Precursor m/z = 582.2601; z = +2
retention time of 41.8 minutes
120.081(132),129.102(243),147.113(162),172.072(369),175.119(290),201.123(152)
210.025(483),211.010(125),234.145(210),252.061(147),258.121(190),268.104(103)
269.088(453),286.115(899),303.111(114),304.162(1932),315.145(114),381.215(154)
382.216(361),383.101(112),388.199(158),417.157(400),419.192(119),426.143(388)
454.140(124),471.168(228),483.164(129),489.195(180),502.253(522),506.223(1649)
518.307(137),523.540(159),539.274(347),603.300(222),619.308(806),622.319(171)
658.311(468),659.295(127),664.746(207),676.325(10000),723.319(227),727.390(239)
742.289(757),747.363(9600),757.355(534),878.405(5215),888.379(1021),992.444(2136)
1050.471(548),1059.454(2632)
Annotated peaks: 175.12 (y1), 304.16 (y2), 419.19 (y3), 506.22 (y4), 619.31 (y5), 676.33 (y6), 747.36 (y7), 878.41 (y8), 992.44 (y9), 172.07 (b2), 286.12 (b3), 417.16 (b4), 489.20 (y4-NH3), 658.31 (y6-H2O), 659.30 (y6-NH3), 268.10 (b3-H2O), 269.09 (b3-NH3), 471.17 (b5-NH3), 258.12 (a3), 201.12 (internal IS), 303.11 (internal GNM)
Putative IDs:
1. NGNMAGISDQ[+0.9840]R (confidence 99%)
Modified residues: deamidation on Q10
Error: +1.7 ppm
Explained intensity: 77%
From protein: Heparin cofactor 2 (SERPIND1, P05546)
Measured neutral mass: 1162.506 Da
Residues whose order the peaks leave open: N1-G2

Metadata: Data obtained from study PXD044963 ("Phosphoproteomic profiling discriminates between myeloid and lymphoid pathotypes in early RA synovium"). The sample derives from Homo sapiens. Experimental condition: material: synovial tissue biopsy; clinical group: rheumatoid arthritis, myeloid pathotype; treatment: none (treatment-naive); extract: total proteome. The digest was prepared with trypsin. Instrument = Q Exactive.